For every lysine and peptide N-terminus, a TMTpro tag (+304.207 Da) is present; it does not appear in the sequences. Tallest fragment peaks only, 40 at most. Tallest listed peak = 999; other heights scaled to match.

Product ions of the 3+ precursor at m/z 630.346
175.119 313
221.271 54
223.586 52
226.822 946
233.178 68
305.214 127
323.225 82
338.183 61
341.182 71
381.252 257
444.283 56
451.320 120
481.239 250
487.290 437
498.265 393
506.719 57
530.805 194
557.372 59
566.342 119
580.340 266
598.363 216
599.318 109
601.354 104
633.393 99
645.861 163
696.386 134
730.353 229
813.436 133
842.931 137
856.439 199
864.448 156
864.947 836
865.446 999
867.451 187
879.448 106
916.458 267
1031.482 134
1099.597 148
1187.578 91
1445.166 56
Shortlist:
  RLQGVDSVMTPPER [almost certain]
Formula: C74[13C]7H138N22[15N]2O25S
Backbone bonds with an ion: 8 of 13
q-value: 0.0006
Ion assignments:
175.119 313 y1
221.271 54 ?
223.586 52 ?
226.822 946 ?
233.178 68 ?
305.214 127 intact tag
323.225 82 ?
338.183 61 ?
341.182 71 ?
381.252 257 ?
444.283 56 ?
451.320 120 ?
481.239 250 y4-NH3
487.290 437 b6²⁺
498.265 393 y4
506.719 57 ?
530.805 194 b7²⁺
557.372 59 b2-NH3
566.342 119 ?
580.340 266 b8²⁺
598.363 216 ?
599.318 109 y5
601.354 104 ?
633.393 99 ?
645.861 163 b9²⁺
696.386 134 b10²⁺
730.353 229 y6
813.436 133 ?
842.931 137 ?
856.439 199 ?
864.448 156 ?
864.947 836 ?
865.446 999 ?
867.451 187 ?
879.448 106 ?
916.458 267 y8
1031.482 134 y9
1099.597 148 ?
1187.578 91 y11
1445.166 56 ?

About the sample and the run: Protein cleavage by trypsin. Mass spectrometer used: Orbitrap Fusion Lumos.